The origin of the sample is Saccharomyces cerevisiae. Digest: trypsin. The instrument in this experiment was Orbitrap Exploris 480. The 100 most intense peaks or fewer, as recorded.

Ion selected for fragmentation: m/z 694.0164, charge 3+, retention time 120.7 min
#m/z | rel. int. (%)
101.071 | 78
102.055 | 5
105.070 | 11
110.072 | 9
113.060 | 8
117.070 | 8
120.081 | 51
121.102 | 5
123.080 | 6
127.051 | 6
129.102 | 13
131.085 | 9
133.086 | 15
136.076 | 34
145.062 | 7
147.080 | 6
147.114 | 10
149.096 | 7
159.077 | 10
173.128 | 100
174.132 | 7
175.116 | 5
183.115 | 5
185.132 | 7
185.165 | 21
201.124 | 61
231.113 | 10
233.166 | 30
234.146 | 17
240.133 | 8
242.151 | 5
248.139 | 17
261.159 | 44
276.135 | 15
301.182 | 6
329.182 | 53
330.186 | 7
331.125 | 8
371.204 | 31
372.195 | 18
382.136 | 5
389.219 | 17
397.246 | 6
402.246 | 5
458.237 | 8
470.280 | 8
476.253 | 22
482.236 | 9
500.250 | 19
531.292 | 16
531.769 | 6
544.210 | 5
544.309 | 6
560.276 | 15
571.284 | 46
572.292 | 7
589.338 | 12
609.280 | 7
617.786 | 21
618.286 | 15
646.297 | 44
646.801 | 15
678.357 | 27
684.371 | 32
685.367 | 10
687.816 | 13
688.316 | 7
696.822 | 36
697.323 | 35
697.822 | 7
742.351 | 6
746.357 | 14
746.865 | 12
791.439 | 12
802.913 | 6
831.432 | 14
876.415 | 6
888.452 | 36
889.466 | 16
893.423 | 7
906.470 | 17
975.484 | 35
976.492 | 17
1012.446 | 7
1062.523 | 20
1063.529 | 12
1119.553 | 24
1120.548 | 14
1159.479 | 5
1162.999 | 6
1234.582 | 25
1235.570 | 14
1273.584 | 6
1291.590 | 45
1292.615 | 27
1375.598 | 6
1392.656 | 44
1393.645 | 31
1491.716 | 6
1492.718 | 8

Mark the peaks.
101.07	immonium Q
102.06	immonium E
110.07	immonium H
120.08	immonium F
127.05	GS-H2O internal
129.10	y1-H2O+
145.06	GS internal
147.11	y1+
159.08	TG internal
173.13	a2+
174.13	a2+ M+1
183.12	b2-H2O+
201.12	b2+
233.17	FL-CO internal
234.15	y2+
242.15	LQ internal
248.14	QF-CO internal
261.16	FL internal
276.14	QF internal
301.18	a3+
329.18	b3+
330.19	b3+ M+1
331.13	TGN(+0.98)G internal
371.20	y3+
389.22	LQF internal
458.24	b4-H2O+
476.25	b4+
482.24	y4-H2O+
500.25	y4+
531.77	y10++
560.28	y11++
571.28	y5+
572.29	y5+ M+1
589.34	b5+
609.28	y12-NH3++
617.79	y12++
618.29	y12++ M+1
646.30	y13++
646.80	y13++ M+1
684.37	y6+
687.82	y14-H2O++
688.32	y14-H2O++ M+1
696.82	y14++
697.32	y14++ M+1
697.82	y14++ M+2
746.36	y15++
746.87	y15++ M+1
802.91	y16++
831.43	y7+
888.45	y8+
975.48	y9+
976.49	y9+ M+1
1062.52	y10+
1063.53	y10+ M+1
1119.55	y11+
1120.55	y11+ M+1
1234.58	y12+
1273.58	y13-H2O+
1291.59	y13+
1375.60	y14-NH3+
1392.66	y14+
1491.72	y15+
1492.72	b15-NH3+

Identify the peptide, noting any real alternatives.
- SLQFLVTGN(+0.98)GSSGFLAEHSK | 0.99

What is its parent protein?
Carnitine O-acetyltransferase, mitochondrial (CAT2, P32796), residues 361 to 380.

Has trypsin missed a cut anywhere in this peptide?
No missed cleavages.

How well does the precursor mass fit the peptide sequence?
The theoretical m/z is 694.0164, which gives an error of 0.0 ppm.